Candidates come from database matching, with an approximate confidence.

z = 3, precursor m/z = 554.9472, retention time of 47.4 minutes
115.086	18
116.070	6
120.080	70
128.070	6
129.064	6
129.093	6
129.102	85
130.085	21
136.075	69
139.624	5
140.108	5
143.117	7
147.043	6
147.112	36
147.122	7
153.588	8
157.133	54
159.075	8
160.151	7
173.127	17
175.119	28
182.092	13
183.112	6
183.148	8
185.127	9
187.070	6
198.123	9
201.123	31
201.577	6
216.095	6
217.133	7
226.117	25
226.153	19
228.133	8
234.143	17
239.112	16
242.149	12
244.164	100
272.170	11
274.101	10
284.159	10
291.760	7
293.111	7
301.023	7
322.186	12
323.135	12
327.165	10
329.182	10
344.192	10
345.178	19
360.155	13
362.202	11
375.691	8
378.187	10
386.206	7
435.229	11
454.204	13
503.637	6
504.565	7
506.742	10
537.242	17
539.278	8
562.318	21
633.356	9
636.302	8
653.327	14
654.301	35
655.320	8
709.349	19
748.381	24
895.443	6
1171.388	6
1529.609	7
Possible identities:
1. QALKDDPFDASLQSK, 99%
Mods: none; Error: -3.8 ppm; Intensity explained: 39%; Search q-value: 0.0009; Source protein: Putative General secretion pathway protein D (NITMOv2_3369, A0A0K2GFN2); Residues: 57-71; Species: Nitrospira moscoviensis; Precursor neutral mass: 1661.820 Da; Order not shown by the fragments: Q1-P7, S11-L12
Annotated peaks:
imm(F)	120.080
y1-18	129.102
y1-17	130.085
y1	147.112
b2-18	182.092
y2	234.143
internal DAS	274.101
b6-18^2+	327.165
internal SLQ	329.182
y3-18	344.192
y3-17	345.178
internal DPF	360.155
y3	362.202
b7-18^2+	375.691
b9-18^2+	506.742
b5-17	539.278
y5	562.318
y6	633.356
b6-18	653.327
b6-17	654.301
y7	748.381
y8	895.443

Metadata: Biological source: Nitrospira moscoviensis. Sample conditions: run type: fraction series; strain: M-1; genome: NZ_CP011801.1; material: cells; medium: NOB mineral salts medium with nitrite; setting: membrane bioreactor, steady state; extract: soluble protein fraction, high pH reversed-phase fractionated; fraction: high pH fraction 3. Digestion protease: trypsin. The measurements were made on Q Exactive.